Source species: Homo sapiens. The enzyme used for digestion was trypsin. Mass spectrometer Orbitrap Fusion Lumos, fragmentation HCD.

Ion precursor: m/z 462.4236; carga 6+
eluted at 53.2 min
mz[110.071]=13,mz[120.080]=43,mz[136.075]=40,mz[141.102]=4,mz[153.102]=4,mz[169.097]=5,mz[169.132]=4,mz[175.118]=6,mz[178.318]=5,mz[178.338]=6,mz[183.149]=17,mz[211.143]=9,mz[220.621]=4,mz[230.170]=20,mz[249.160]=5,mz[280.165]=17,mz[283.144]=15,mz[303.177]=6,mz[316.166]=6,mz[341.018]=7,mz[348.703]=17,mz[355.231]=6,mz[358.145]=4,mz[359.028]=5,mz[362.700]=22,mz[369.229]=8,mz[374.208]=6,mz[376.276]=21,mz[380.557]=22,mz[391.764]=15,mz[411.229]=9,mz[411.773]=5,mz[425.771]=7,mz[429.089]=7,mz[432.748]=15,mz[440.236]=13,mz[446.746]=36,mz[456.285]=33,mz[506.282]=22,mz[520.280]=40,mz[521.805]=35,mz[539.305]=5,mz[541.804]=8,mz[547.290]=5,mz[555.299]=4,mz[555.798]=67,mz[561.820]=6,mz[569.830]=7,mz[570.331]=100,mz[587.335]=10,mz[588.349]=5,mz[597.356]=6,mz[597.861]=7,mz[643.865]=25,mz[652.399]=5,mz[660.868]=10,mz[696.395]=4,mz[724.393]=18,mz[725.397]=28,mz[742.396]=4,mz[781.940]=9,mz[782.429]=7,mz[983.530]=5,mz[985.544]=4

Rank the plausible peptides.
NK(+229.16)DHPAFAPLYFPMELHRK(+229.16)
Conf.: 0.99
Lower-ranked matches: none close

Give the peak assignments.
- 110.071: immonium H
- 120.080: immonium F
- 136.075: immonium Y
- 141.102: internal-PA-CO
- 169.097: internal-PA
- 183.149: internal-PL-CO
- 211.143: internal-PL
- 230.170: intact tag
- 316.166: internal-PAF
- 358.145: internal-PME
- 362.700: b4++
- 374.208: internal-PLY
- 376.276: y1+
- 380.557: y7+++
- 391.764: y4++
- 411.229: b5++
- 446.746: b6++
- 456.285: y5++
- 520.280: b7++
- 521.805: y6++
- 547.290: b8-NH3++
- 555.798: b8++
- 561.820: y7-NH3++
- 570.331: y7++
- 587.335: b3+
- 643.865: y8++
- 660.868: b10++
- 696.395: a4+
- 724.393: b4+
- 725.397: y9++
- 742.396: b11++
- 781.940: y10++

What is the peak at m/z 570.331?
m/z 570.331: y7++, the last 7 residues (PMELHRK), charge 2+.